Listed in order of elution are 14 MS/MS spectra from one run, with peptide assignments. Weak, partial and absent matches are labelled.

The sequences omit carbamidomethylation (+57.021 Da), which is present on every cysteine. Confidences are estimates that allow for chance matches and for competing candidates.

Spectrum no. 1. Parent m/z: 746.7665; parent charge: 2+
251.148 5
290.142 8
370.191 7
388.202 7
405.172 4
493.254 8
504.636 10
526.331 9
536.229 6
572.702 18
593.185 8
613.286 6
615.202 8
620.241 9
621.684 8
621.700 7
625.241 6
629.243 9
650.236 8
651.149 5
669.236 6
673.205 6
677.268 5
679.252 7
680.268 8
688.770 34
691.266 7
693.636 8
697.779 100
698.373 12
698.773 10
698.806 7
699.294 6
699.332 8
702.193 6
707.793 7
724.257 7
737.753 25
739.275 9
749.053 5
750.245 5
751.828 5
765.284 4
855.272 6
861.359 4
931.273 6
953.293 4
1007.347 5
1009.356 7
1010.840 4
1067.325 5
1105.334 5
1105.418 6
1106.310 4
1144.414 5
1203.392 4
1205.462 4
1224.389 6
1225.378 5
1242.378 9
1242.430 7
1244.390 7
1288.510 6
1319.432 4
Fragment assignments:
m/z 251.148: b2+
m/z 290.142: y2+
m/z 370.191: b3-H2O+
m/z 388.202: b3+
m/z 405.172: y3+
m/z 572.702: y10-H3PO4++
m/z 593.185: b10-H2O++
m/z 621.700: y10++
m/z 629.243: y11-H3PO4++
m/z 669.236: y11-H2O++
m/z 697.779: precursor-H3PO4++
m/z 737.753: precursor-H2O++
m/z 861.359: b8-H3PO4+
m/z 931.273: y7+
m/z 1007.347: y9-H3PO4+
m/z 1105.334: y9+
m/z 1105.418: b10-H3PO4+
m/z 1144.414: y10-H3PO4+
m/z 1203.392: b10+
m/z 1224.389: y10-H2O+
m/z 1225.378: y10-NH3+
m/z 1242.378: y10+
Peptide candidates:
* HLHSSS(+79.97)DDEDDR: 50%
* HLHS(+79.97)SSDDEDDR: 25%
* HLHSS(+79.97)SDDEDDR: 20%

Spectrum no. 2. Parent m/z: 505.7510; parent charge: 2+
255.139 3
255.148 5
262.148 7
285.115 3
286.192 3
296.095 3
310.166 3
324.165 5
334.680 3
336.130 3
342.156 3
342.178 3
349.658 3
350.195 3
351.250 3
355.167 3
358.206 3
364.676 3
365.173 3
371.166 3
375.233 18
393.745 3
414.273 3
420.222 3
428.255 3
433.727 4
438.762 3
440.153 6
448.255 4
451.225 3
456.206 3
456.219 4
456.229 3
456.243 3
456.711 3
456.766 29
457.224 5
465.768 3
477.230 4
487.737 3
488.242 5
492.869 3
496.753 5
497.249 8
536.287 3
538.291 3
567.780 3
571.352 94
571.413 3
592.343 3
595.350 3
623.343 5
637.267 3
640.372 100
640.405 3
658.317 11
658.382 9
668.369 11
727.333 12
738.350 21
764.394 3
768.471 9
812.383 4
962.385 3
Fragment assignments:
m/z 255.148: b3-H2O+
m/z 262.148: y2+
m/z 342.178: b4-H3PO4+
m/z 358.206: y3-NH3+
m/z 375.233: y3+
m/z 428.255: y8-H3PO4++
m/z 433.727: y7++
m/z 440.153: b4+
m/z 456.766: precursor-H3PO4++
m/z 496.753: precursor-H2O++
m/z 538.291: b6-H3PO4+
m/z 571.352: y5+
m/z 640.372: y6-H3PO4+
m/z 738.350: y6+
m/z 768.471: y7-H3PO4+
Peptide candidates:
* GSKS(+79.97)PVISR: 98%

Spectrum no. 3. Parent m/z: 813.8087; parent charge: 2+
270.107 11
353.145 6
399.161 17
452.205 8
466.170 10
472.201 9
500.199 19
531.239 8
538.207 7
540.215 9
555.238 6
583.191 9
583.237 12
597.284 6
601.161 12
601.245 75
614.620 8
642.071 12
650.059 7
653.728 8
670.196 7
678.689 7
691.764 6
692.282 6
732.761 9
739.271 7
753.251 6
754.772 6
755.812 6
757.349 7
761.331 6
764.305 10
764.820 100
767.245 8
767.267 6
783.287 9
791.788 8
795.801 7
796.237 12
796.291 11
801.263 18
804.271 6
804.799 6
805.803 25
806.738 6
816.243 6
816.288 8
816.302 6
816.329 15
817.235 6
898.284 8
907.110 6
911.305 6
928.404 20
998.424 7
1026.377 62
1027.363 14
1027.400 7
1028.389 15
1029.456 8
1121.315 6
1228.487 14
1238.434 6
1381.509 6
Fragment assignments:
m/z 270.107: b3+
m/z 472.201: a5+
m/z 500.199: b5+
m/z 531.239: y5-H3PO4+
m/z 583.237: b6-H2O+
m/z 601.245: b6+
m/z 764.820: precursor-H3PO4++
m/z 801.263: y7+
m/z 804.799: precursor-H2O++
m/z 911.305: y8-H2O+
m/z 928.404: y9-H3PO4+
m/z 1026.377: y9+
m/z 1029.456: y10-H3PO4+
m/z 1228.487: y11+
Peptide candidates:
* PGDETTPQGDS(+79.97)ADEK: 90%

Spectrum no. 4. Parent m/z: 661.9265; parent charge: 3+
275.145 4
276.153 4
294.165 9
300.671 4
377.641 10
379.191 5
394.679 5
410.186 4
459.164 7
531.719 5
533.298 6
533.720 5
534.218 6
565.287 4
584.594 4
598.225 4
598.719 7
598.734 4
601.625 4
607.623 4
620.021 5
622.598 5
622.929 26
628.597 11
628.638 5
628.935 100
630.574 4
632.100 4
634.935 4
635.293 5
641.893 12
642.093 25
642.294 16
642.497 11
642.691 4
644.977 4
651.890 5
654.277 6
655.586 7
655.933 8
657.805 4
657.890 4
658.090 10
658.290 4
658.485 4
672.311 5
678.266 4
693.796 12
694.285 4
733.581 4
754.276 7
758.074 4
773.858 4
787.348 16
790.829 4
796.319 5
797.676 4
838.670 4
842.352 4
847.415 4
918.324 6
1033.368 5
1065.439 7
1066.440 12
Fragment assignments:
m/z 276.153: y2+
m/z 294.165: b2+
m/z 377.641: y6++
m/z 410.186: y7-H3PO4++
m/z 598.225: y9++
m/z 628.597: precursor-H3PO4+++
m/z 628.935: precursor-H3PO4+++ 13C
m/z 655.586: precursor-NH3+++
m/z 672.311: b5+
m/z 754.276: y6+
m/z 787.348: b6+
m/z 918.324: b14++
m/z 1065.439: b8+
m/z 1066.440: b8+ 13C
Peptide candidates:
* RHQYSDYDYHS(+79.97)SSEK as its M+2 isotope: 25%
* RHQYSDYDYHSS(+79.97)SEK as its M+2 isotope: 20%
* RHQYSDYDYHSSS(+79.97)EK as its M+2 isotope: 10%
* something unlisted: 45%

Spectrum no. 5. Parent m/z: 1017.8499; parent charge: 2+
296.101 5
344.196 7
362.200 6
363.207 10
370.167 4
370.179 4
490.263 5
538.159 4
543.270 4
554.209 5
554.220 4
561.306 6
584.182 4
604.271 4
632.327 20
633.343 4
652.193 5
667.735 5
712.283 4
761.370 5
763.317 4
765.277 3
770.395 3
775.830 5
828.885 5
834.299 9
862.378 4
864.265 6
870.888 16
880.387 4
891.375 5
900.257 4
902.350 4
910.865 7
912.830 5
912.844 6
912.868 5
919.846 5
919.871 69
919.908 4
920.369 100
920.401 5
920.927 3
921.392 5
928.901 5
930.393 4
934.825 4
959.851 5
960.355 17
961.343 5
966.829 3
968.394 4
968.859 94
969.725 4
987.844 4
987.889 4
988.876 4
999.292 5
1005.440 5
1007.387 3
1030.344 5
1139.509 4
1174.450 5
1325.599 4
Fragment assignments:
m/z 296.101: b2+
m/z 344.196: y3-H2O+
m/z 362.200: y3+
m/z 370.167: b4-H3PO4+
m/z 490.263: y4+
m/z 561.306: y5+
m/z 632.327: y6+
m/z 652.193: b6-H3PO4+
m/z 761.370: y7+
m/z 765.277: b7-H3PO4+
m/z 968.859: precursor-H3PO4++
m/z 1005.440: y9+
Peptide candidates:
* S(+79.97)KGDS(+79.97)DIS(+79.97)DEEAAQQSK: 90%

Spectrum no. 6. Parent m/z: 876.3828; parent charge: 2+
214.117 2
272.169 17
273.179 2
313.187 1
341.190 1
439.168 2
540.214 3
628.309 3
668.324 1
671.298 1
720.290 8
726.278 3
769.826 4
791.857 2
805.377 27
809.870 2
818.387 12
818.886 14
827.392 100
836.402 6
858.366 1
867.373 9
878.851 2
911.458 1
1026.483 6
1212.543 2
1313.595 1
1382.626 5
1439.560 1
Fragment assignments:
m/z 214.117: b2+
m/z 272.169: y2+
m/z 313.187: b3+
m/z 341.190: y3-H3PO4+
m/z 439.168: y3+
m/z 540.214: y4+
m/z 628.309: y6-H3PO4+
m/z 668.324: b6+
m/z 671.298: y12-H3PO4++
m/z 720.290: y12++
m/z 726.278: y6+
m/z 769.826: y13++
m/z 827.392: precursor-H3PO4++
m/z 867.373: precursor-H2O++
m/z 911.458: b8+
m/z 1026.483: b9+
m/z 1212.543: b11+
m/z 1313.595: b12+
m/z 1382.626: b13-H3PO4+
m/z 1439.560: y12+
Peptide candidates:
* VNVPEESRN(+0.98)GETS(+79.97)PR: 90%

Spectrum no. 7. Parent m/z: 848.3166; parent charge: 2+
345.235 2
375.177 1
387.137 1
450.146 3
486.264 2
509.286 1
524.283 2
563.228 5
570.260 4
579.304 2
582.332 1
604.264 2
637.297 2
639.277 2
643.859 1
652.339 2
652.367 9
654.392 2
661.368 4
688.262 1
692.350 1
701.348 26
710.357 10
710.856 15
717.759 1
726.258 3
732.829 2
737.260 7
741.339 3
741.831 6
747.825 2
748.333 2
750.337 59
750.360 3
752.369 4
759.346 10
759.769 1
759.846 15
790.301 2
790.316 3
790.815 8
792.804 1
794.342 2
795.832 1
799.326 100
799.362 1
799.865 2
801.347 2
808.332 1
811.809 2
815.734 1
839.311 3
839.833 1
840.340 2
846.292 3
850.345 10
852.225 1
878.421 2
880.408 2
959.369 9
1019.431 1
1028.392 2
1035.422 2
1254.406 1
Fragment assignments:
m/z 450.146: b4-H3PO4+
m/z 563.228: b5-H3PO4+
m/z 570.260: y5+
m/z 639.277: y6-H3PO4+
m/z 737.260: y6+
m/z 752.369: y7-H3PO4+
m/z 799.326: precursor-H3PO4++
m/z 839.311: precursor-H2O++
m/z 846.292: b7+
m/z 850.345: y7+
m/z 959.369: b8+
m/z 1028.392: b9-H3PO4+
m/z 1035.422: y9+
Peptide candidates:
* RGS(+79.97)S(+79.97)LGQIS(+79.97)GAS(+79.97)KK: 80%
* something unlisted: 20%

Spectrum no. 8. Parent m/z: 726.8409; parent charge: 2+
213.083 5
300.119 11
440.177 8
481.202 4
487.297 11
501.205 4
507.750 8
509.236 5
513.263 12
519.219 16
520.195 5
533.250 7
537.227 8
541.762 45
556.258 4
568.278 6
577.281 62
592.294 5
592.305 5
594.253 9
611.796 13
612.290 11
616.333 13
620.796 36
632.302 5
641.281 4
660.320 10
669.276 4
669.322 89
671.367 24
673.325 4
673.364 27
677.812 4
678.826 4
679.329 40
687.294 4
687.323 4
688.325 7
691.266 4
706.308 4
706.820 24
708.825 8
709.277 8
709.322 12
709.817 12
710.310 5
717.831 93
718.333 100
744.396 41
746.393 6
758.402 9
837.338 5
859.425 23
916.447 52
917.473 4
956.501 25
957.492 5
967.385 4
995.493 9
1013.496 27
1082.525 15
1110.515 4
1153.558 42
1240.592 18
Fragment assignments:
m/z 213.083: b2+
m/z 300.119: b3+
m/z 440.177: b5+
m/z 487.297: y4+
m/z 509.236: a6+
m/z 519.219: b6-H2O+
m/z 533.250: y11-NH3++
m/z 537.227: b6+
m/z 541.762: y11++
m/z 568.278: y12-H2O++
m/z 577.281: y12++
m/z 594.253: b7+
m/z 611.796: y13-H2O++
m/z 612.290: y13-NH3++
m/z 616.333: y5+
m/z 620.796: y13++
m/z 660.320: y14-H2O++
m/z 669.322: y14++
m/z 673.364: y6+
m/z 691.266: b8-H2O+
m/z 709.277: b8+
m/z 717.831: precursor-H2O++
m/z 718.333: precursor-NH3++
m/z 744.396: y7+
m/z 837.338: b10+
m/z 859.425: y8+
m/z 916.447: y9+
m/z 995.493: y10-H2O+
m/z 1013.496: y10+
m/z 1082.525: y11+
m/z 1153.558: y12+
m/z 1240.592: y13+
Peptide candidates:
* DPSAS(-18.01)PGDAGEQAIR: 90%

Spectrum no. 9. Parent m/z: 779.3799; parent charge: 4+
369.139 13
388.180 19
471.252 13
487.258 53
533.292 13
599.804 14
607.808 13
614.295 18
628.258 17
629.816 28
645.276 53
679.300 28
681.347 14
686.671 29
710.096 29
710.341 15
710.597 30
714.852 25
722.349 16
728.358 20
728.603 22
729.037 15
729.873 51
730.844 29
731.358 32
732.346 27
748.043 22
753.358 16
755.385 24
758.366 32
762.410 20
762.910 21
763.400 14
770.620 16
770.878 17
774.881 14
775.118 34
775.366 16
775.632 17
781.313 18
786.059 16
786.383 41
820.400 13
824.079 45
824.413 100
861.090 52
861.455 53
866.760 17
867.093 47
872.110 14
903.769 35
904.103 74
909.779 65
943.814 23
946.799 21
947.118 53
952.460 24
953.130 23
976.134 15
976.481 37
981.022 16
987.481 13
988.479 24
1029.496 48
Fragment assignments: -
Peptide candidates: not identified

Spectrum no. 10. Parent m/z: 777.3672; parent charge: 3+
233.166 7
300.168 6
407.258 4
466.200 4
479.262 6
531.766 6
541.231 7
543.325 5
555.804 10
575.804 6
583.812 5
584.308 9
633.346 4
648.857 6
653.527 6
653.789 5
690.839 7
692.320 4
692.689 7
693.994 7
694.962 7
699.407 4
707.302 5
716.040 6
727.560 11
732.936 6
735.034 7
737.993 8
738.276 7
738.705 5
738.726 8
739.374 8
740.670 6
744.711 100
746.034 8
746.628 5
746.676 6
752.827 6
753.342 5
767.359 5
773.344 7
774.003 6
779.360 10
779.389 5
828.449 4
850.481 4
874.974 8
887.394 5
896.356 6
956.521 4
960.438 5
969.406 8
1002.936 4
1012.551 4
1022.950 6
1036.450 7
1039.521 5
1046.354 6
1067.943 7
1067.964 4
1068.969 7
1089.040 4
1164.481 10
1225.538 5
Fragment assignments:
m/z 583.812: y11++
m/z 633.346: y12++
m/z 699.407: y6+
m/z 744.711: precursor-H3PO4+++
m/z 767.359: b15-H3PO4++
m/z 874.974: y16++
m/z 1012.551: y9+
m/z 1164.481: b10+
Peptide candidates:
* SS(+79.97)PTEERPTVGPGQQDNPLLK: 25%
* S(+79.97)SPTEERPTVGPGQQDNPLLK: 5%
* something unlisted: 70%

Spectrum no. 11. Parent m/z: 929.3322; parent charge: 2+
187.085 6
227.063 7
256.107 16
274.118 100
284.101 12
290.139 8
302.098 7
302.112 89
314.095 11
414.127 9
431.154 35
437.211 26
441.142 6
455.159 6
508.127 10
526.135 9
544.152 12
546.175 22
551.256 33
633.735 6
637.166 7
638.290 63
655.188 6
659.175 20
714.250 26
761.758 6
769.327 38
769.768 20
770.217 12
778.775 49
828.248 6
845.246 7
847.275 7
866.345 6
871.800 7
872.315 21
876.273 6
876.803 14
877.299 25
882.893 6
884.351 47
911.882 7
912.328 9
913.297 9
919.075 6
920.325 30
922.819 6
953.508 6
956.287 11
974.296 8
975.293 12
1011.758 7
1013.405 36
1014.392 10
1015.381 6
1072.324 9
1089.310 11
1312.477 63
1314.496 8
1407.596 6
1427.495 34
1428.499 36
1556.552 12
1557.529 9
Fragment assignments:
m/z 274.118: a2+
m/z 284.101: b2-H2O+
m/z 302.112: b2+
m/z 314.095: int S(-18.01)DE
m/z 431.154: b3+
m/z 437.211: y3+
m/z 546.175: b4+
m/z 551.256: y4+
m/z 638.290: y5+
m/z 714.250: y12++
m/z 769.327: y6+
m/z 769.768: y13-H2O++
m/z 778.775: y13++
m/z 845.246: b7+
m/z 866.345: y7-H2O+
m/z 871.800: y14++
m/z 884.351: y7+
m/z 920.325: precursor-H2O++
m/z 956.287: b8-H2O+
m/z 974.296: b8+
m/z 1013.405: y8+
m/z 1089.310: b9+
m/z 1312.477: y11+
m/z 1427.495: y12+
m/z 1428.499: y12+ 13C
m/z 1556.552: y13+
Peptide candidates:
* DWEDDS(-18.01)DEDMSNFDR: 65%
* DWEDD(-18.01)SDEDMSNFDR: 10%
* DWEDDSD(-18.01)EDMSNFDR: 10%

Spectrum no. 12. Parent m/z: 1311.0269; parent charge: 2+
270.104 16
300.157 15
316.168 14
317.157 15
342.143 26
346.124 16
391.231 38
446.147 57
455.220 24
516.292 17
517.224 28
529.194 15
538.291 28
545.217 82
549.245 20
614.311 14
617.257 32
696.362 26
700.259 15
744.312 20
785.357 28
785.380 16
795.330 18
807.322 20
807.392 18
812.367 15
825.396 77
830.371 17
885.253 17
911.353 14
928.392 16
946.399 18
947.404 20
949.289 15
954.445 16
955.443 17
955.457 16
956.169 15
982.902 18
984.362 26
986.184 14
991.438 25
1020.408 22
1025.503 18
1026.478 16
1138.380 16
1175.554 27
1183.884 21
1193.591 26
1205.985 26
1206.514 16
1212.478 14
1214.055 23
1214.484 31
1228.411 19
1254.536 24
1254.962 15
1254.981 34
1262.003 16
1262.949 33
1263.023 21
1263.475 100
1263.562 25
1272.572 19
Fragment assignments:
m/z 342.143: y3+
m/z 446.147: b4+
m/z 455.220: y4+
m/z 517.224: a5+
m/z 545.217: b5+
m/z 696.362: y6+
m/z 744.312: b7+
m/z 807.392: y7-H2O+
m/z 825.396: y7+
m/z 954.445: y8+
m/z 955.443: y8+ 13C
m/z 955.457: y8+ 13C
m/z 1025.503: y9+
m/z 1175.554: y11-H2O+
m/z 1193.591: y11+
Peptide candidates:
* DSDQVAQSDGEES(+79.97)PAAEEQLLGEH: 85%
* DSDQVAQS(+79.97)DGEESPAAEEQLLGEH: 5%

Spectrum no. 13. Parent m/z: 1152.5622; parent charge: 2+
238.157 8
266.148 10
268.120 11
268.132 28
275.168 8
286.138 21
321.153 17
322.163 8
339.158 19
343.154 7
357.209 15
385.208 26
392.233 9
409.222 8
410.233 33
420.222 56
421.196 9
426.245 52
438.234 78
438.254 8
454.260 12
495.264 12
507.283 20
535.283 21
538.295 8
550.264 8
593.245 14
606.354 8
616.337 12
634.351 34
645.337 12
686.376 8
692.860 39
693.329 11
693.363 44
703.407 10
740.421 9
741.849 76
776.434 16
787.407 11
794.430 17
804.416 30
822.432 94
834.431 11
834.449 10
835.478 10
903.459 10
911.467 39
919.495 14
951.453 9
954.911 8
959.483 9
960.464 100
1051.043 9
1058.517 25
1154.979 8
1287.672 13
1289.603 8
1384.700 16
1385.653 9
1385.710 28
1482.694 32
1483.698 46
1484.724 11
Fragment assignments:
m/z 268.132: b3-H2O+
m/z 286.138: b3+
m/z 357.209: a4+
m/z 385.208: b4+
m/z 409.222: y4-NH3+
m/z 426.245: y4+
m/z 438.234: int PGPSV
m/z 495.264: y5-H3PO4+
m/z 535.283: int PVPGPS
m/z 593.245: y5+
m/z 692.860: y13-H3PO4++
m/z 693.329: y12++
m/z 693.363: y13-H3PO4++ 13C
m/z 741.849: y13++
m/z 804.416: b9-H2O+
m/z 822.432: b9+
m/z 834.449: y16-H3PO4++
m/z 835.478: y8-H3PO4+
m/z 911.467: y18-H3PO4++
m/z 919.495: b10+
m/z 951.453: y18-H2O++
m/z 960.464: y18++
m/z 1058.517: y20++
m/z 1287.672: y12-H3PO4+
m/z 1384.700: y13-H3PO4+
m/z 1385.653: y12+
m/z 1482.694: y13+
m/z 1483.698: y13+ 13C
Peptide candidates:
* STPVPGPSVPPPEELQVS(+79.97)PGPR: 90%

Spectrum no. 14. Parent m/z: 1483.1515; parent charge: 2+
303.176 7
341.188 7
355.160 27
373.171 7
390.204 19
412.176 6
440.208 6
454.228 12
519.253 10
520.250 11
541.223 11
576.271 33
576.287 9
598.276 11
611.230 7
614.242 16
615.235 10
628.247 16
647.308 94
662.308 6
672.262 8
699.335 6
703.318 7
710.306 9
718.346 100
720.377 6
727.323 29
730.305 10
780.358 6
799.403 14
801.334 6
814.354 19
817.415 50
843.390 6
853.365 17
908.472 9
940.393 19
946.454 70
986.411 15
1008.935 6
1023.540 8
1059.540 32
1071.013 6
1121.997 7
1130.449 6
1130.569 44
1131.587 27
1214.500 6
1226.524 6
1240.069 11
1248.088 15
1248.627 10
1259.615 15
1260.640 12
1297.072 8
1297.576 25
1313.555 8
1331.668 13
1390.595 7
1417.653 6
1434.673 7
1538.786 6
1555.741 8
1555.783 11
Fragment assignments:
m/z 303.176: y3+
m/z 355.160: b4-H2O+
m/z 373.171: b4+
m/z 390.204: y4+
m/z 519.253: y5+
m/z 576.271: y6+
m/z 598.276: b6+
m/z 647.308: y7+
m/z 718.346: y8+
m/z 727.323: b7+
m/z 799.403: y9-H2O+
m/z 817.415: y9+
m/z 853.365: b9-H3PO4+
m/z 946.454: y10+
m/z 1059.540: y11+
m/z 1071.013: y23-H3PO4++
m/z 1130.569: y12+
m/z 1248.088: y26-H3PO4++
m/z 1259.615: y13+
m/z 1297.072: y26++
m/z 1297.576: y26++ 13C
Peptide candidates:
* VSGEPQQ(+0.98)S(+79.97)GDGSLSPQAEAIEVAAGESAGR: 70%
* VSGEPQ(+0.98)QS(+79.97)GDGSLSPQAEAIEVAAGESAGR: 10%
* VSGEPQQSGDGSLS(+79.97)PQAEAIEVAAGESAGR as its M+1 isotope: 5%

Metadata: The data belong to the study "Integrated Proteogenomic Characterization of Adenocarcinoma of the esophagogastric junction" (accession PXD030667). The sample comes from Homo sapiens. Enzyme used for proteolysis: trypsin. Instrument: autoflex.